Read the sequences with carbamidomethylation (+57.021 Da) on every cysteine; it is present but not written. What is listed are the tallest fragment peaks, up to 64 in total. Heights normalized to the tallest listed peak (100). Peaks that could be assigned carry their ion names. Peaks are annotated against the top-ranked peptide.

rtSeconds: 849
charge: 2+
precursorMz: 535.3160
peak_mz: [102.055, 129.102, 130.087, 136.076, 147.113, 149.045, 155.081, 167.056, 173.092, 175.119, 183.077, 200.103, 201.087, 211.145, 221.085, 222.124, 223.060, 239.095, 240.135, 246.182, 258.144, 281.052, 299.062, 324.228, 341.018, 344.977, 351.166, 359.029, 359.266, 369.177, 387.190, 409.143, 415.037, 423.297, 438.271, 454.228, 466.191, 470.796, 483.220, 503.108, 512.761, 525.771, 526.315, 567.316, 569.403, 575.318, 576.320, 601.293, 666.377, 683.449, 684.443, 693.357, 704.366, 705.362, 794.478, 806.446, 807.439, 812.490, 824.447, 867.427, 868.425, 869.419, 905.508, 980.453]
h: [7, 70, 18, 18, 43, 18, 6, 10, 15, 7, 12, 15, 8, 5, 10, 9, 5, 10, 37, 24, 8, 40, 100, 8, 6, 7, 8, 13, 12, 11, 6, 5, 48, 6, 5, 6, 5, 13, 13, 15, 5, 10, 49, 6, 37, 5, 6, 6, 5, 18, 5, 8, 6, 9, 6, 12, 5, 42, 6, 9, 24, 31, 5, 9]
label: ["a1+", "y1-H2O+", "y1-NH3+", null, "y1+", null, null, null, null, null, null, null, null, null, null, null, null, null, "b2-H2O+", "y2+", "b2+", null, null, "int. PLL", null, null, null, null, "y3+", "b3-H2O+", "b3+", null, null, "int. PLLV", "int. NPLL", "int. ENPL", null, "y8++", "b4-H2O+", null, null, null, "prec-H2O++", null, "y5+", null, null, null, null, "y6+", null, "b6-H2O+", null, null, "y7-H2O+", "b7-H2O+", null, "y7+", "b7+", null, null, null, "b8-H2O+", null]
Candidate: EKENPLLVK
Reliability: high, 99%
Chemical formula: C48H84N12O15; Calculated monoisotopic mass: 1068.6179 Da; Backbone bonds with an ion: 7 of 8; From protein: Spermatogenesis-associated protein 32 (SPATA32, Q96LK8); Protein positions: 363-371; Organism: Homo sapiens; Measured neutral mass: 1068.617 Da

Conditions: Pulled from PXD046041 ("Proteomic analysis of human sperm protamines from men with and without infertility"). Sample: Homo sapiens. Recorded for this sample: material: sperm; extract: acid-extracted protamines, gel bands of protamine 1 and 2. Enzyme used for proteolysis: trypsin. Note that the instrument was Orbitrap Fusion Lumos.